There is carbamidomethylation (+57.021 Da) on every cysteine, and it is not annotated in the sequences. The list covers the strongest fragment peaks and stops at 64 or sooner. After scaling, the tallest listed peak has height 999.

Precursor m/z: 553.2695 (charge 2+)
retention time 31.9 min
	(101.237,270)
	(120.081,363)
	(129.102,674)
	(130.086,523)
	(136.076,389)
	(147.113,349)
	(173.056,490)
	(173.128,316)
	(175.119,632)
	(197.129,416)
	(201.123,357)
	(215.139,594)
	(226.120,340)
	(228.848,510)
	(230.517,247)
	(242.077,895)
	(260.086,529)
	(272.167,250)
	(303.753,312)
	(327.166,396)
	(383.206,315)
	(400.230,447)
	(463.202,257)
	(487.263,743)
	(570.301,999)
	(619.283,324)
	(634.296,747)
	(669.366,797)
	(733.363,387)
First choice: N[Deamidated]GSLVM[Oxidation]SPQR (confident, 98%)
Modifications: deamidation on N1 and oxidation on M6
Precursor mass error: +1.0 ppm
Explained intensity: 53%
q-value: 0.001
Measured neutral mass: 1104.524 Da
Identified fragments:
| m/z | ion |
|---|---|
| 570.301 | y5-CH4SO |
| 242.077 | b3-H2O |
| 669.366 | y6-CH4SO |
| 634.296 | y5 |
| 487.263 | y4 |
| 175.119 | y1 |
| 260.086 | b3 |
| 173.056 | b2 |
| 400.230 | y3 |
| 733.363 | y6 |
| 619.283 | b6 |
| 383.206 | y3-NH3 |

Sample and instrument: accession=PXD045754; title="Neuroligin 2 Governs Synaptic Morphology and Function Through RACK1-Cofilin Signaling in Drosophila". Sampled organism(s): Drosophila melanogaster. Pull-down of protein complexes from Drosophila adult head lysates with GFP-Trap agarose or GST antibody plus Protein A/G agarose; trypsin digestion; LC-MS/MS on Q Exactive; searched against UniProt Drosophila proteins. Proteins were proteolysed with trypsin. Note that the data were acquired on Q Exactive with HCD fragmentation.